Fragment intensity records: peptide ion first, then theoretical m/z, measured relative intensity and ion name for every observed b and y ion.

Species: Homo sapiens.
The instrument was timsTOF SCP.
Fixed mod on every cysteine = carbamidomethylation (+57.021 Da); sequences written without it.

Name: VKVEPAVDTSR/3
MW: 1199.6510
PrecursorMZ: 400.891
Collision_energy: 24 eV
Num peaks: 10
228.171 100 b2
262.151 47 y2
327.239 72 b3
363.199 81 y3
373.196 81 y7++
456.282 45 b4
478.226 74 y4
551.299 46 y10++
577.294 56 y5
624.372 51 b6

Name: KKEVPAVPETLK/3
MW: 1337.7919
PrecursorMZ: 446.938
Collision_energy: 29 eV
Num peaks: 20
260.197 14 y2
291.684 26 b5++
294.174 52 y5++
327.203 15 b6++
361.245 19 y3
376.737 25 b7++
386.240 16 b3
427.753 20 y8++
477.287 25 y9++
485.308 23 b4
490.287 36 y4
540.308 8 b10++
582.361 12 b5
587.340 100 y5
653.398 61 b6
686.408 17 y6
752.466 15 b7
757.445 16 y7
849.519 7 b8
854.498 34 y8

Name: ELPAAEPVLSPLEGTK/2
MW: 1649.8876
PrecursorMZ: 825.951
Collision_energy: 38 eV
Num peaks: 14
305.182 57 y3
411.224 100 b4
482.261 65 b5
611.304 89 b6
644.361 46 y6
731.393 47 y7
807.425 40 b8
844.477 55 y8
920.509 26 b9
943.546 21 y9
1007.541 7 b10
1040.599 50 y10
1169.641 39 y11
1240.678 13 y12

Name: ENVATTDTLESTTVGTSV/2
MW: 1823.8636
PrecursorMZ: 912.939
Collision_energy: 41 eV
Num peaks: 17
306.166 51 y3
343.161 100 b3
363.187 38 y4
414.198 30 b4
462.256 48 y5
515.246 41 b5
563.304 36 y6
616.294 26 b6
664.351 83 y7
731.321 43 b7
751.383 14 y8
832.368 35 b8
880.426 5 y9
945.452 36 b9
1074.495 53 b10
1262.575 30 b12
1462.691 11 b14